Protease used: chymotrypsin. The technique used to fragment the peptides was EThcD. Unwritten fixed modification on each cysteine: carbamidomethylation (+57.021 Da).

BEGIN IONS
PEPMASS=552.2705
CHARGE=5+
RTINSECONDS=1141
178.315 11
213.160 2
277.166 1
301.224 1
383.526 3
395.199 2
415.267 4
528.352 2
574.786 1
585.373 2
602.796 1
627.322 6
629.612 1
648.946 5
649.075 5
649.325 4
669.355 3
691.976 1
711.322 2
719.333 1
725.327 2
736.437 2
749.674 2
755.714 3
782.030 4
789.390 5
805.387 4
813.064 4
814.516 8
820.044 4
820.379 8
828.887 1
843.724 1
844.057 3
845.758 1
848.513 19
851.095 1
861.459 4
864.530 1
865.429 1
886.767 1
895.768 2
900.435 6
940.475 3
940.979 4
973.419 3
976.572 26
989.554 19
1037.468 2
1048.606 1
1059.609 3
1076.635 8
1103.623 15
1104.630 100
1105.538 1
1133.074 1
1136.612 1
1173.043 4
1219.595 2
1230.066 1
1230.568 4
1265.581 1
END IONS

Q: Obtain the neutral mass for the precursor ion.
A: The neutral mass is 2756.316 Da, from (m/z − 1.00728) × 5.

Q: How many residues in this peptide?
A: Length: 24 residues.

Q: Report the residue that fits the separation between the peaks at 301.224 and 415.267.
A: The difference is 114.043, which corresponds to asparagine (N), residue mass 114.043.

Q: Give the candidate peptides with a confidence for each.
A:
- LVANLGTKEPCHSSDPRCPKDGRY	99%

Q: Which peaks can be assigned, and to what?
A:
b2	213.160
c3	301.224
y9^3	383.526
c4	415.267
c5	528.352
y9^2	574.786
c6	585.373
c17^3	627.322
z16^3	648.946
c12^2	669.355
z12^2	711.322
y12^2	719.333
z18^3	725.327
y19^3	749.674
c20^3	755.714
z20^3	782.030
b15^2	805.387
c22^3	813.064
c8	814.516
z21^3	820.044
z21^3 13C	820.379
z22^3	843.724
z22^3 13C	844.057
c17^2	940.475
c17^2 13C	940.979
c20^2	1133.074

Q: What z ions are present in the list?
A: z12, z16, z18, z20, z21 and z22.

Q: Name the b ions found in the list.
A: b2 and b15.

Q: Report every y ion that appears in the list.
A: y9, y12 and y19.

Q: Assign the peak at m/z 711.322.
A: At m/z 711.322: z12^2, corresponding to the last 12 residues (SSDPRCPKDGRY), charge 2+.